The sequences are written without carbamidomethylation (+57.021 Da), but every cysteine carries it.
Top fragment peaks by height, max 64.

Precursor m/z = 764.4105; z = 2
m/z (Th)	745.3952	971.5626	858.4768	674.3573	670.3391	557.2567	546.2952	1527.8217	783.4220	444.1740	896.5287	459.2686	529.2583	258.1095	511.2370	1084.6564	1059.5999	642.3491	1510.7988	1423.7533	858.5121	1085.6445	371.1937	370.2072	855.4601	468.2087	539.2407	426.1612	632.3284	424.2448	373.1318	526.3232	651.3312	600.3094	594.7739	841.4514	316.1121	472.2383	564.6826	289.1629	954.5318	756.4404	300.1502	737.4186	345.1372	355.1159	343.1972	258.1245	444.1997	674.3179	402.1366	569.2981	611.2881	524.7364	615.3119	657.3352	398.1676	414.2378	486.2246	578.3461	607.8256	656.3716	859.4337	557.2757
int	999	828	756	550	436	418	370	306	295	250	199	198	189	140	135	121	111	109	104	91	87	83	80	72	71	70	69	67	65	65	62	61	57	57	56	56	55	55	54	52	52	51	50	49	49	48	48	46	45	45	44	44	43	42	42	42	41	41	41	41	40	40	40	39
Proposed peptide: GEADAILLAQSGLNR (confidence 99%)
Modified residues: none
Mass error: +0.8 ppm
Protein: Porphobilinogen deaminase (hemC, B8GXG1)
Location: 173-187
Assigned peaks: {"b3": 258.1095, "y2": 289.1629, "internal EAD": 316.1121, "internal ADAI": 371.1937, "b4": 373.1318, "b5-18": 426.1612, "b5": 444.1740, "y4": 459.2686, "a6": 529.2583, "b6-18": 539.2407, "y5": 546.2952, "b6": 557.2567, "y11^2": 578.3461, "a7": 642.3491, "y6-17": 657.3352, "b7": 670.3391, "y6": 674.3573, "y7": 745.3952, "b8": 783.4220, "y8-17": 841.4514, "y8": 858.4768, "y9-17": 954.5318, "y9": 971.5626, "y10": 1084.6564, "precursor": 1527.8217}

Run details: Biological source: Caulobacter vibrioides NA1000. Digestion was done with trypsin. Acquired on timsTOF Pro.